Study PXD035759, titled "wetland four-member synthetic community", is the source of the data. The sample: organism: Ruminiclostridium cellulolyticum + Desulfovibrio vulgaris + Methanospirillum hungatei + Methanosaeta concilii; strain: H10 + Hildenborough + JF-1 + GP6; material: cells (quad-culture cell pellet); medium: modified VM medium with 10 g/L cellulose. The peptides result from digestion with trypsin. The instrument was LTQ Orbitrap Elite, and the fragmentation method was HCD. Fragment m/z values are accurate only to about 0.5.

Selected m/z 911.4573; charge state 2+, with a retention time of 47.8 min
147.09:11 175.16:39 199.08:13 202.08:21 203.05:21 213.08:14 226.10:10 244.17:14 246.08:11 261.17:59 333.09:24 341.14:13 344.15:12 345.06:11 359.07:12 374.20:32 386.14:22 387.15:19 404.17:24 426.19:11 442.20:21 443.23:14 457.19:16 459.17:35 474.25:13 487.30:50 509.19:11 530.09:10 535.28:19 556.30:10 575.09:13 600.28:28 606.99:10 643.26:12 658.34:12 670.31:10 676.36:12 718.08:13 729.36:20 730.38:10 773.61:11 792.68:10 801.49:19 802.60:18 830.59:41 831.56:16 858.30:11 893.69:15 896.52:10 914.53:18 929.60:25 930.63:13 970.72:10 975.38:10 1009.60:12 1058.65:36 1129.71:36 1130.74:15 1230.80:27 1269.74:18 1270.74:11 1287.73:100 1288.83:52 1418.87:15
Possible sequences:
* AMSNMGTAEVTEILINK, near certain, 99%
Modified residues: none
Formula: C76H132N20O27S2
Mass error: -0.6 ppm
Cleavages seen: 14 of 16
Protein match: Transcription termination factor Rho (rho, B8I1N0)
Taxon: Ruminiclostridium cellulolyticum
Peak labels: y1 +K at 147.09, y2 +N at 261.17, y3 +I at 374.20, y4 +L at 487.30, y5 +I at 600.28, y6 +E at 729.36, y7 +T at 830.59, y8 +V at 929.60, y9 +E at 1058.65, y9^2 at 530.09, y10 +A at 1129.71, y11 +T at 1230.80, y12 +G at 1287.73, y13 +M at 1418.87, b2 +AM at 203.05, b4 +SN at 404.17, b5 +M at 535.28, y2-NH3 at 244.17, y12-H2O at 1269.74, b4-H2O at 386.14, b10-NH3 at 975.38, a2 at 175.16, y6 M+1 at 730.38, y7 M+1 at 831.56, y8 M+1 at 930.63, y10 M+1 at 1130.74, y12 M+1 at 1288.83